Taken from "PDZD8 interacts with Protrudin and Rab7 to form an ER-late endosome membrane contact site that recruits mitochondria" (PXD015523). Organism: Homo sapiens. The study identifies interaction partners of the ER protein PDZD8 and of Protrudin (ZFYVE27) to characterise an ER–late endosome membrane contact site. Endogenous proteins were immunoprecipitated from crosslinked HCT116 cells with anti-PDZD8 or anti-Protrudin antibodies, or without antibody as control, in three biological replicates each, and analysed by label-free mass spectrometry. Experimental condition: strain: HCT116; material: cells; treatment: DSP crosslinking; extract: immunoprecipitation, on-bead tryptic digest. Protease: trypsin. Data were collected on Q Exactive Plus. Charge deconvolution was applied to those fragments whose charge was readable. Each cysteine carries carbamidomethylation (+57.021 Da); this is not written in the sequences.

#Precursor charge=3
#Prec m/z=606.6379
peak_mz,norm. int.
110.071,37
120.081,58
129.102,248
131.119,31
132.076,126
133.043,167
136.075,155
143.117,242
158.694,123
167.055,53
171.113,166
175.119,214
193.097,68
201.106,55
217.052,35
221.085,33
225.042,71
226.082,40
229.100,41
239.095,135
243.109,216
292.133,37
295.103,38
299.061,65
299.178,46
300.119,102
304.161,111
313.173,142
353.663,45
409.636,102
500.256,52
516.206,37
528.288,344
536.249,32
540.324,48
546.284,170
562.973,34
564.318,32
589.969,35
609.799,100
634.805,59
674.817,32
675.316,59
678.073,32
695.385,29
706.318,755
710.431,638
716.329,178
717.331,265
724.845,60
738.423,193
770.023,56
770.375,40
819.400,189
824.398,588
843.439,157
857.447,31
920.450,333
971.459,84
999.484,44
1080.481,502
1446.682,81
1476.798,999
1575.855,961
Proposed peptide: AVSRNPLCTLCLEER
Reliability: 0.99
Competing matches: none
PTMs: only the fixed ones | Elemental formula: C74H128N24O25S2 | Share of listed intensity explained: 47% | Cleavages seen: 10 of 14 | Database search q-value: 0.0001 | Protein: Peroxisome biogenesis factor 10 (PEX10, O60683) | Protein positions: 266-280 | Taxon: Homo sapiens | Measured neutral mass: 1816.892 Da | Order not shown by the fragments: A1-V2, S3-N5, L12-E13
Peak identities: 706.318 = y5 | 710.431 = a7 | 824.398 = y13 2+ | 1080.481 = y8 | 528.288 = b5 | 920.450 = y7 | 143.117 = a2 | 175.119 = y1 | 738.423 = b7 | 819.400 = y6 | 546.284 = y4 | 133.043 = C(cam) immonium | 171.113 = b2 | 313.173 = b6 2+ | 304.161 = y2 | 500.256 = b9 2+ | 353.663 = y5 2+